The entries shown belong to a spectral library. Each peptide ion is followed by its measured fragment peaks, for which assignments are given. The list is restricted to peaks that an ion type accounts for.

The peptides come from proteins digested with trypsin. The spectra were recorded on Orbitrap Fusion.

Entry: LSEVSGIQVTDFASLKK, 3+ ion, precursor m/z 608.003
147.112, 20 (y1)
173.128, 33 (a2)
183.112, 23 (b2-H2O)
201.123, 40 (b2)
217.082, 19 (internal-SE)
258.144, 11 (internal-SGI)
312.155, 23 (b3-H2O)
330.166, 12 (b3)
475.323, 10 (y4)
559.811, 10 (y10-H2O^2)
560.309, 17 (y10-NH3^2)
568.818, 15 (y10^2)
653.872, 30 (y12^2)
693.428, 28 (y6)
697.386, 100 (y13^2)
746.920, 41 (y14^2)
802.441, 13 (y15-H2O^2)
808.457, 23 (y7)
811.441, 54 (y15^2)
854.959, 68 (y16^2)
909.503, 84 (y8)
1008.567, 52 (y9)
1119.606, 18 (y10-NH3)
1136.627, 57 (y10)
1306.728, 11 (y12)
1393.764, 19 (y13)
Reliability: very high

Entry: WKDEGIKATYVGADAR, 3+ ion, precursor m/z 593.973
159.091, 40 (W immonium)
246.156, 100 (y2)
298.154, 45 (b2-NH3)
302.097, 14 (internal-DEG)
489.241, 99 (y5)
526.279, 19 (y10^2)
588.307, 66 (y6)
675.851, 18 (y13^2)
724.858, 12 (y14-NH3^2)
729.354, 20 (b6)
733.366, 92 (y14^2)
751.370, 38 (y7)
797.413, 30 (y15^2)
852.420, 45 (y8)
923.455, 48 (y9)
1051.551, 16 (y10)
Reliability: very high

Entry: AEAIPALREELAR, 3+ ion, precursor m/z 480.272
173.092, 17 (a2)
175.119, 5 (y1)
201.087, 22 (b2)
272.124, 18 (b3)
359.240, 2 (y3)
443.758, 1 (y7^2)
519.291, 10 (y9-NH3^2)
527.804, 100 (y9^2)
584.346, 15 (y10^2)
619.864, 90 (y11^2)
675.379, 4 (y12-H2O^2)
684.385, 7 (y12^2)
696.367, 2 (internal-PALREE)
869.483, 1 (y7-NH3)
940.518, 2 (y8-NH3)
1037.573, 3 (y9-NH3)
Reliability: very high

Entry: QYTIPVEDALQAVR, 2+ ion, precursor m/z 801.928
136.075, 4 (Y immonium)
169.133, 3 (internal-PV-CO)
175.118, 5 (y1)
197.127, 3 (internal-PV)
264.133, 8 (a2)
292.129, 14 (b2)
375.166, 22 (b3-H2O)
393.176, 13 (b3)
488.250, 12 (b4-H2O)
506.262, 3 (b4)
549.300, 11 (y10^2)
657.404, 5 (y6)
772.427, 4 (y7)
792.923, 12 (p-H2O^2)
793.420, 13 (p-NH3^2)
901.472, 5 (y8)
1097.592, 100 (y10)
1210.674, 5 (y11)
1311.724, 10 (y12)
Reliability: very high

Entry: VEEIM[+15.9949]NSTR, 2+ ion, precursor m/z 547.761
175.118, 28 (y1)
201.123, 93 (a2)
229.118, 100 (b2)
358.162, 49 (b3)
477.243, 49 (y4)
560.280, 30 (y5-CH4SO)
624.278, 64 (y5)
737.366, 31 (y6)
802.402, 46 (y7-CH4SO)
848.397, 67 (y7-H2O)
866.404, 97 (y7)
995.440, 29 (y8)
Reliability: very high